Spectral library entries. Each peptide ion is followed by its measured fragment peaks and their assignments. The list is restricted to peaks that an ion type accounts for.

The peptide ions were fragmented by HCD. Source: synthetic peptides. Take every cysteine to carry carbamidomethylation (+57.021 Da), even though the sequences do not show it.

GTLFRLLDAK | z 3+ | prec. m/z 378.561
- 488.303,999 = y8++
- 431.761,529 = y7++
- 372.557,397 = p-H2O+++
- 218.150,193 = y2+
- 131.082,149 = a2+
- 159.077,128 = b2+
- 120.081,83 = F immonium
- 129.102,78 = y1-H2O+
- 147.113,72 = y1+
- 288.176,59 = y7+++
- 254.149,55 = b3-H2O+
- 201.124,55 = y2-NH3+
- 449.761,53 = b8-H2O++
- 325.870,52 = y8+++
- 333.176,46 = y3+
- 359.554,40 = y9+++
Est. probability: 99%